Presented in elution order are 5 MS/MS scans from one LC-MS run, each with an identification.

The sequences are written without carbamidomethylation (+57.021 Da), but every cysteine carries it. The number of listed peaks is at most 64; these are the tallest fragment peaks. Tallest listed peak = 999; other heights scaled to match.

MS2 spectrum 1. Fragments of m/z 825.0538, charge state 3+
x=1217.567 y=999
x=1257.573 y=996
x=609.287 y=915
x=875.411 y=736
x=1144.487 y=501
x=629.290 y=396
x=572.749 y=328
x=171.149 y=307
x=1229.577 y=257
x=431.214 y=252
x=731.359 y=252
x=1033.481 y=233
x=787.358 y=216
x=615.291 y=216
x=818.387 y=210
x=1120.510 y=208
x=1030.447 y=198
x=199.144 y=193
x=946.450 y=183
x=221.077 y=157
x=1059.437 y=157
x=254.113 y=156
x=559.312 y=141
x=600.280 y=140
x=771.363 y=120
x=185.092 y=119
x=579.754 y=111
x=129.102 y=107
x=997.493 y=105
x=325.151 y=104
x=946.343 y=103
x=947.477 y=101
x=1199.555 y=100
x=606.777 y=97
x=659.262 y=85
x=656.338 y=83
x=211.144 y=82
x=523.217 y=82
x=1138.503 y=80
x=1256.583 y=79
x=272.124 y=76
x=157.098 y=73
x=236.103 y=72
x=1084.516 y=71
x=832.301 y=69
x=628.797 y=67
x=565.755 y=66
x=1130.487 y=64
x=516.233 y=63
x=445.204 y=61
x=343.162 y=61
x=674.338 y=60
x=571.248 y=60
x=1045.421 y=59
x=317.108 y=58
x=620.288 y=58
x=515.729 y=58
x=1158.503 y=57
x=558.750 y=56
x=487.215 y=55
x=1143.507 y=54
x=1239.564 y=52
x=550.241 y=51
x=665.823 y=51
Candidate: VVGDRENGSDNLPSSAGSGDKPLSD - firm
Theoretical neutral mass: 2472.1365 Da
Precursor mass error: +1.3 ppm
Explained intensity: 55%
Organism: Homo sapiens
Peak annotations:
y13 1217.567
y13²⁺ 609.287
y9 875.411
a2 171.149
y4 431.214
y7 731.359
y11 1033.481
y8 818.387
y12 1120.510
b2 199.144
y10 946.450
y2 221.077
y5 559.312
y13-H2O²⁺ 600.280
y16-H2O²⁺ 771.363
int(PS) 185.092
int(VG-CO) 129.102
y13-H2O 1199.555
b6 656.338
int(LP) 211.144
b12 1256.583
int(VGD) 272.124
int(VG) 157.098
b12²⁺ 628.797
int(DNL) 343.162
y6 674.338
int(SDN) 317.108
b12-NH3²⁺ 620.288
int(PSSAGS) 487.215
b11 1143.507
b12-NH3 1239.564
y14²⁺ 665.823

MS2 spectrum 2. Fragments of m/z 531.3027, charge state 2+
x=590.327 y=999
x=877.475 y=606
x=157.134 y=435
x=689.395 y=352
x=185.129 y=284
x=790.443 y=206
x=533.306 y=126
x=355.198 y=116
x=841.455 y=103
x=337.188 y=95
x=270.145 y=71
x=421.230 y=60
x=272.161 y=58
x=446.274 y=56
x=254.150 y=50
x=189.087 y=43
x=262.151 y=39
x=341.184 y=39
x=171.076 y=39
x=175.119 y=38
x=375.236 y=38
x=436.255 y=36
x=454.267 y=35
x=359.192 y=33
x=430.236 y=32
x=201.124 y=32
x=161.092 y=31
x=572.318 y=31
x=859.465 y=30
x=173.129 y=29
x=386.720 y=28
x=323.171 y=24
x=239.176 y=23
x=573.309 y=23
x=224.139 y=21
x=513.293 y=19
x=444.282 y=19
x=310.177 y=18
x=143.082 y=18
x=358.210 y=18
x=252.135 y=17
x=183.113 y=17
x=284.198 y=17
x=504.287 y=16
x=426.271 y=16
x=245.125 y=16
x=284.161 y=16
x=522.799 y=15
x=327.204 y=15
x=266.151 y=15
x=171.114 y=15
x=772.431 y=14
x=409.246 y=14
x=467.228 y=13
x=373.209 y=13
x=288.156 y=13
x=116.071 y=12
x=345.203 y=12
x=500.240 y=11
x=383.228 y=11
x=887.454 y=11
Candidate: ALSTVGSAISR - firm
Theoretical neutral mass: 1060.5877 Da
Precursor mass error: +3.0 ppm
Explained intensity: 85%
Organism: Homo sapiens
Peak annotations:
y6 590.327
y9 877.475
a2 157.134
y7 689.395
b2 185.129
y8 790.443
y5 533.306
b4-H2O 355.198
int(STV-H2O) 270.145
b3 272.161
y4 446.274
b3-H2O 254.150
int(ST) 189.087
y2 262.151
int(ST-H2O) 171.076
y1 175.119
y3 375.236
b5-H2O 454.267
int(SAIS) 359.192
y9-H2O²⁺ 430.236
int(LS) 201.124
int(ST-CO) 161.092
y6-H2O 572.318
y9-H2O 859.465
int(LS-CO) 173.129
y8-H2O²⁺ 386.720
y3-NH3 358.210
int(LS-H2O) 183.113
y2-NH3 245.125
y8-H2O 772.431
b4 373.209
int(STV) 288.156
y7²⁺ 345.203

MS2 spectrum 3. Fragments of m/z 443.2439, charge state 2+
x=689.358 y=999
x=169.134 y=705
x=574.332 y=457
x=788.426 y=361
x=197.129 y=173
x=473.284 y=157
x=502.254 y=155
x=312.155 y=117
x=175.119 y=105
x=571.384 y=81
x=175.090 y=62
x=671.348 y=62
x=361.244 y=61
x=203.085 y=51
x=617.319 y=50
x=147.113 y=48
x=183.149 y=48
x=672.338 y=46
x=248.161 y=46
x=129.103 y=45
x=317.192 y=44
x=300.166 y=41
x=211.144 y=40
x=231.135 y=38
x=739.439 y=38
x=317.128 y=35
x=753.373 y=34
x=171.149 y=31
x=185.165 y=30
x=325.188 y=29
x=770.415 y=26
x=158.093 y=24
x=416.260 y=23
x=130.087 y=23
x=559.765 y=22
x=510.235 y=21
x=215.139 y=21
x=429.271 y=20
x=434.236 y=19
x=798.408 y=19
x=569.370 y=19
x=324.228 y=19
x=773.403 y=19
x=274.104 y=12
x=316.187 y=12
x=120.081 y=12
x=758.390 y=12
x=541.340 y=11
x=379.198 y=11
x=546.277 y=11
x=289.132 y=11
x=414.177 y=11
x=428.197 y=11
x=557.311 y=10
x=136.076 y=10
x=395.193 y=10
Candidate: PVDTGVAAR - firm
Theoretical neutral mass: 884.4716 Da
Precursor mass error: +1.9 ppm
Explained intensity: 73%
Organism: Homo sapiens
Peak annotations:
y7 689.358
a2 169.134
y6 574.332
y8 788.426
b2 197.129
y5 473.284
b3 312.155
y1 175.119
y7-H2O 671.348
y7-NH3 672.338
y3 317.192
y3-NH3 300.166
y8-H2O 770.415
y1-NH3 158.093
y4 416.260
prec-H2O²⁺ 434.236
int(DTG) 274.104
b4-H2O 395.193

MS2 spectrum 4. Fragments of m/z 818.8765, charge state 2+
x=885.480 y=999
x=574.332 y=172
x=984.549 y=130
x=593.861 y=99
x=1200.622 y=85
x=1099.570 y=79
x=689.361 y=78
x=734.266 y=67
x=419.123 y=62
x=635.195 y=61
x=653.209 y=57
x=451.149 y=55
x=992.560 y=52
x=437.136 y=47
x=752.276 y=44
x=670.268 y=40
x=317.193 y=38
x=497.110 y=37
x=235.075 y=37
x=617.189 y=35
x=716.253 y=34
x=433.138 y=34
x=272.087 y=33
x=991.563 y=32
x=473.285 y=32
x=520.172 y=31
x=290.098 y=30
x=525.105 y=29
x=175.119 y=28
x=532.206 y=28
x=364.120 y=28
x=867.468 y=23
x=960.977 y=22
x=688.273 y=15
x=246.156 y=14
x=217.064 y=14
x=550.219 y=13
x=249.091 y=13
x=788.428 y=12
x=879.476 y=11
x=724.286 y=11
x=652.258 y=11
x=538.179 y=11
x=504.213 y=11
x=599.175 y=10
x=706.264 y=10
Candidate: SDSM(+15.99)TDVPVDTGVAAR - firm
Theoretical neutral mass: 1635.7410 Da
Precursor mass error: -1.6 ppm
Explained intensity: 81%
Organism: Homo sapiens
Peak annotations:
y9 885.480
y6 574.332
y10 984.549
y12 1200.622
y11 1099.570
y7 689.361
b7-H2O 734.266
b4-H2O 419.123
b6-H2O 635.195
b6 653.209
int(DSM(+15.99)T) 451.149
b4 437.136
b7 752.276
y3 317.193
int(SM(+15.99)) 235.075
b3-H2O 272.087
y5 473.285
b5-H2O 520.172
b3 290.098
y1 175.119
int(M(+15.99)TD) 364.120
y9-H2O 867.468
y2 246.156
int(SM(+15.99)-H2O) 217.064
int(M(+15.99)T) 249.091
y8 788.428
a7 724.286
b5 538.179

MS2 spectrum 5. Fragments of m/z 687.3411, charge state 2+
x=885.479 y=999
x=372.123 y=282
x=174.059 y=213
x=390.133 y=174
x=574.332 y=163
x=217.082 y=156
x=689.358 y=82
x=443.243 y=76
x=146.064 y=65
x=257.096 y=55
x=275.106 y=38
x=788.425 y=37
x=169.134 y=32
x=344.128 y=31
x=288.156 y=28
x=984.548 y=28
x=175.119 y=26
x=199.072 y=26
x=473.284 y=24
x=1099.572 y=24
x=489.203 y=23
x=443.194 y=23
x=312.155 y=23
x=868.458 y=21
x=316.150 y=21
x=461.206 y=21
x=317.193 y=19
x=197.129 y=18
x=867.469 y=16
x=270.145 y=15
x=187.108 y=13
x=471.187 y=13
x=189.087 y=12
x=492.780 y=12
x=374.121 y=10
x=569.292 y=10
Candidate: (+42.01)-MTDVPVDTGVAAR - firm
Theoretical neutral mass: 1372.6657 Da
Precursor mass error: +1.4 ppm
Explained intensity: 96%
Organism: Homo sapiens
Peak annotations:
y9 885.479
b3-H2O 372.123
b1 174.059
b3 390.133
y6 574.332
int(TD) 217.082
y7 689.358
y9²⁺ 443.243
a1 146.064
b2-H2O 257.096
b2 275.106
y8 788.425
int(VP-CO) 169.134
y10 984.548
y1 175.119
int(TD-H2O) 199.072
y5 473.284
y11 1099.572
b4 489.203
int(DVP) 312.155
y9-NH3 868.458
int(TDV) 316.150
a4 461.206
y3 317.193
int(VP) 197.129
y9-H2O 867.469
b4-H2O 471.187
int(TD-CO) 189.087
y10²⁺ 492.780
int(PVDTGV) 569.292

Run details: Organism(s): Homo sapiens. Fragmented by HCD.